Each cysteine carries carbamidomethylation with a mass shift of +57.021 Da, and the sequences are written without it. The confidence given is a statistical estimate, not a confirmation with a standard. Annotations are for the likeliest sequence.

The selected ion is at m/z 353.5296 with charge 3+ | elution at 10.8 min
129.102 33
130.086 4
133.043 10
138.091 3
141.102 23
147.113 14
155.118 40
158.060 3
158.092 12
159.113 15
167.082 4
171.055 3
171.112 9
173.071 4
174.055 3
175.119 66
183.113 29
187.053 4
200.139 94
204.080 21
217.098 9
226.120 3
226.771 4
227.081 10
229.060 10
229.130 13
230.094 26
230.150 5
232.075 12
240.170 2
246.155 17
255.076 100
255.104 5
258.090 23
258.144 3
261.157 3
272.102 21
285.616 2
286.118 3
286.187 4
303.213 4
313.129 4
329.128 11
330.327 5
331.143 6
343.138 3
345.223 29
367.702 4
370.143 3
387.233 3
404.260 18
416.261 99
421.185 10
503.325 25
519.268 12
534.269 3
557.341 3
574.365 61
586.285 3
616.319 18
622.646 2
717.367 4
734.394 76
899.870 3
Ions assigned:
200.139 a2
734.394 y6
175.119 y1
574.365 y5
503.325 y4
404.260 y3
158.092 y1-NH3
329.128 int(PCA)
133.043 imm C(cam)
331.143 int(CAV)
303.213 y2
286.187 y2-NH3
717.367 y6-NH3
367.702 y6 2+
557.341 y5-NH3
387.233 y3-NH3
Peptide: NIPCAVTKR
ID confidence: confident
Monoisotopic mass: 1057.5702 Da
Precursor mass error: -3.1 ppm
Intensity explained: 37%
Bond coverage: 6 of 8
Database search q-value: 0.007
Protein: Complement component C6 (C6, P13671)
Protein's organism: Homo sapiens
Precursor neutral mass: 1057.567 Da
Residues whose order the peaks leave open: N1-P3

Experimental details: The material is from Homo sapiens. The sample: material: serum; clinical group: HLA-conferred type 1 diabetes risk. Proteins were digested with trypsin. Spectra were recorded on Q Exactive HF using HCD fragmentation.